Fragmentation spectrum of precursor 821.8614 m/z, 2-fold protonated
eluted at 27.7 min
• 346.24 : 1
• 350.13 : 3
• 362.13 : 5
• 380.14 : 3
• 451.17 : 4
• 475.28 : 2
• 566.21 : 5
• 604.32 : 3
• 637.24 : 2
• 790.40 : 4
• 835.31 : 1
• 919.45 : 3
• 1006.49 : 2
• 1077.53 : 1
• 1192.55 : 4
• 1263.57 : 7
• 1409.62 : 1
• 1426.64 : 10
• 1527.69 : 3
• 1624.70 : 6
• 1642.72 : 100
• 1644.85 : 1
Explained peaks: 346.24 (y3), 475.28 (y4), 604.32 (y5), 790.40 (y6), 919.45 (y7), 1006.49 (y8), 1077.53 (y9), 1192.55 (y10), 1263.57 (y11), 1426.64 (y12), 1527.69 (y13), 380.14 (b3), 451.17 (b4), 566.21 (b5), 637.24 (b6), 1409.62 (y12-NH3), 362.13 (b3-H2O), 835.31 (b8-H2O), 1642.72 (precursor)
Call: DTYADASEWEEKAK
Confidence: 99%
Calculated mass: 1641.7158 Da | Mass error: -4.6 ppm | Backbone bonds with an ion: 11 of 13 | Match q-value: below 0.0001 | Residues whose order the peaks leave open: K12-K14

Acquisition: Digestion of the proteins employed trypsin.